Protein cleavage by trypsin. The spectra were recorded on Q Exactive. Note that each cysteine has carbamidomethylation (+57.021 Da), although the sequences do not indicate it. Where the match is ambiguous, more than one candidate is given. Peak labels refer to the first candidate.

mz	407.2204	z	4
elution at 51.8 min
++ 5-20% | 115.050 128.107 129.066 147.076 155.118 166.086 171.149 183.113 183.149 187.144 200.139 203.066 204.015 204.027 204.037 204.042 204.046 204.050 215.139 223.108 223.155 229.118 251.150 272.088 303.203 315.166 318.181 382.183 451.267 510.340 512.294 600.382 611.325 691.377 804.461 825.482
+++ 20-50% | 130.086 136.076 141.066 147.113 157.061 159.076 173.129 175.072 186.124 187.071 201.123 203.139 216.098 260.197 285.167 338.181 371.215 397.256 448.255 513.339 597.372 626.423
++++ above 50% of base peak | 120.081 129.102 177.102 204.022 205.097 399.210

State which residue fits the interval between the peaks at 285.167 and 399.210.
The spacing of 114.043 matches asparagine (N), whose residue mass is 114.043.

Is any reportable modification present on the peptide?
No, none to report.

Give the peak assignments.
129.102 -> y1-H2O | 130.086 -> y1-NH3 | 147.113 -> y1 | 260.197 -> y2 | 285.167 -> b2 | 338.181 -> int(SIH) | 371.215 -> a3 | 382.183 -> b3-NH3 | 397.256 -> y3 | 399.210 -> b3 | 451.267 -> int(ISIH) | 510.340 -> y4 | 512.294 -> b4 | 597.372 -> y5 | 825.482 -> y7

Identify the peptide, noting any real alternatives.
#1 RQNLDSSDISIHLK [near certain, 99%]